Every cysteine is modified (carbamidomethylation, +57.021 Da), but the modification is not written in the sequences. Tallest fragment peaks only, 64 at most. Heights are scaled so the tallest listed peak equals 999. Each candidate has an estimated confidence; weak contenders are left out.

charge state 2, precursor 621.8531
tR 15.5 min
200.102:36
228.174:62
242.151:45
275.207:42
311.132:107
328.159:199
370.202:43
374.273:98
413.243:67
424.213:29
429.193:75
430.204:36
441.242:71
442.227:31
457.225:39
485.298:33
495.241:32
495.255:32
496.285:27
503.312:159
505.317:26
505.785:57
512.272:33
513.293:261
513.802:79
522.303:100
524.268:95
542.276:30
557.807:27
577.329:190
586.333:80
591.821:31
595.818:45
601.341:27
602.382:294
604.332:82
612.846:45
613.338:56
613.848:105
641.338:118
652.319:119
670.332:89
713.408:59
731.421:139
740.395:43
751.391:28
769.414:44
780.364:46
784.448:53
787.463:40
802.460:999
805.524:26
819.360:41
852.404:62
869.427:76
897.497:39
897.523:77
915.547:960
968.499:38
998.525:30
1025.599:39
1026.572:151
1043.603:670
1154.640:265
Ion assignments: 275.207 = y2; 374.273 = y3; 503.312 = y4; 602.382 = y5; 731.421 = y6; 802.460 = y7; 915.547 = y8; 1043.603 = y9; 522.303 = y9(2+); 586.333 = y10(2+); 200.102 = b2; 328.159 = b3; 441.242 = b4; 512.272 = b5; 740.395 = b7; 869.427 = b8; 968.499 = b9; 485.298 = y4-H2O; 713.408 = y6-H2O; 784.448 = y7-H2O; 897.523 = y8-H2O; 1025.599 = y9-H2O; 1026.572 = y9-NH3; 513.293 = y9-H2O(2+); 1154.640 = y10-NH3; 577.329 = y10-H2O(2+); 311.132 = b3-NH3; 424.213 = b4-NH3; 495.255 = b5-NH3; 852.404 = b8-NH3; 612.846 = precursor-H2O(2+); 613.338 = precursor-NH3(2+); 429.193 = int. AEVE; 442.227 = int. QLAE; 457.225 = int. EVEV
Proposed peptide: AQQLAEVEVKK
Conf.: 99%
Chemical formula: C54H95N15O18
Bond coverage: 9 of 10
Source protein: Major vault protein (MVP, Q3SYU9)
Taxon: Bos taurus
Residues the ladder does not order: none

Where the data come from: Species: Bos taurus. enzyme=trypsin. Instrument of acquisition: timsTOF Pro.